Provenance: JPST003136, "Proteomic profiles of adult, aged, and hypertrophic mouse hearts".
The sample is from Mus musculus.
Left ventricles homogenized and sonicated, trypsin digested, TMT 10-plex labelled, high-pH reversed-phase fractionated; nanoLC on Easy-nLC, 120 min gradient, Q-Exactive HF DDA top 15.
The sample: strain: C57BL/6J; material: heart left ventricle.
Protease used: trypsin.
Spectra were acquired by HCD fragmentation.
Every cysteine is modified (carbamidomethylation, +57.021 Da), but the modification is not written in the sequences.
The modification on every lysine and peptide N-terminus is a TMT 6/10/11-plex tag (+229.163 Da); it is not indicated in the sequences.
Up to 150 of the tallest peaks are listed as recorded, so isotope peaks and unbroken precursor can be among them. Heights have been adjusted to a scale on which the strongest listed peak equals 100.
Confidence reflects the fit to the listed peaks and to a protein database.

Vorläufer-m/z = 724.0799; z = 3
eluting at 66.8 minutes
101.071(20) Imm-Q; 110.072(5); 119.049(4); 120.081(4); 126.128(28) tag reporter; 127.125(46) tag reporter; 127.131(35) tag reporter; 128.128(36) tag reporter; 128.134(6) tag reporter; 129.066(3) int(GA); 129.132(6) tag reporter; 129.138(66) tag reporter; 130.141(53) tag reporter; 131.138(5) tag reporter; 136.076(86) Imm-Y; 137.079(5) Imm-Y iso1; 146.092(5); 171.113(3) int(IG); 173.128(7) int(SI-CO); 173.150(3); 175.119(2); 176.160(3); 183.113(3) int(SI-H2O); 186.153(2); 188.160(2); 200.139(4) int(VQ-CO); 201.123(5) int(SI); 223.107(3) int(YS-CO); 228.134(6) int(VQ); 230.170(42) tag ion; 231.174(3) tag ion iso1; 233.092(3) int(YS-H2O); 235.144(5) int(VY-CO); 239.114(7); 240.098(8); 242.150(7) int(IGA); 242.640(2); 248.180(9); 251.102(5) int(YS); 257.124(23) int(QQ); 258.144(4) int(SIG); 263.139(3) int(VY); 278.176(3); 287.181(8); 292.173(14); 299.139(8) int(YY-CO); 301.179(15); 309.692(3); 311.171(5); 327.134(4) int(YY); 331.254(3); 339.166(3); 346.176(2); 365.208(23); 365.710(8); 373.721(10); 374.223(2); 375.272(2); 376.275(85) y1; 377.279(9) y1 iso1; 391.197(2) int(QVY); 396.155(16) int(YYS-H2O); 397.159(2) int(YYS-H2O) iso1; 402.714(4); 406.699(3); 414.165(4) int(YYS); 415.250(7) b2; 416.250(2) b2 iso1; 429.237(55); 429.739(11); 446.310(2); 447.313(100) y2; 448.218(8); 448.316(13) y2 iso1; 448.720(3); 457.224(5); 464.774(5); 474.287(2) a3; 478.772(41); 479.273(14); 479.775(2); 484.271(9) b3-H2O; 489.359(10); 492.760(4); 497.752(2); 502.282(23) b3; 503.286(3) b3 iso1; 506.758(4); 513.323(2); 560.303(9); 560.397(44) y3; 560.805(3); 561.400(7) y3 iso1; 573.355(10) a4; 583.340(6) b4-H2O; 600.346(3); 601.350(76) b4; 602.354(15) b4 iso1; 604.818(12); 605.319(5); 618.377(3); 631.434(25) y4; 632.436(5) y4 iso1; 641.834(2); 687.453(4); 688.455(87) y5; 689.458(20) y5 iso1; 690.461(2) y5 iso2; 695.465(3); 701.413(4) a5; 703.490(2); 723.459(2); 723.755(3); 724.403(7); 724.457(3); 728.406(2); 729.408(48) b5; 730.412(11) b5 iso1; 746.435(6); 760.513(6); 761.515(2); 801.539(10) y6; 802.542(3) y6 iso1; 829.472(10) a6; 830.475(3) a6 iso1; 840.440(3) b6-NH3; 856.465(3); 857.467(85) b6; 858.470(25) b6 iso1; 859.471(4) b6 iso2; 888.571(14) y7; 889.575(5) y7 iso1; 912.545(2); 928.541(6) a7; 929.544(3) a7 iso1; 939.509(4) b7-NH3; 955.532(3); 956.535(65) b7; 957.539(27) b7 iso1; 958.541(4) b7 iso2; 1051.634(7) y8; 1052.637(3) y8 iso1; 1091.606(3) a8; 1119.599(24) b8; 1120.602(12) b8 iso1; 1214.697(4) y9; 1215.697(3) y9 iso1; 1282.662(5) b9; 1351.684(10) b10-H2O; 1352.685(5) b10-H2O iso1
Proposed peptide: GQSVQQVYYSIGALAK
Est. probability: 0.99
Theoretical neutral mass: 2169.2199 Da
Precursor error: -1.0 ppm
Bonds covered: 14 of 15
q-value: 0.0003
From protein: Myosin-6 (Myh6, Q02566)
Location: 415-430
Neutral mass: 2169.218 Da
Residues whose order the peaks leave open: G1-Q2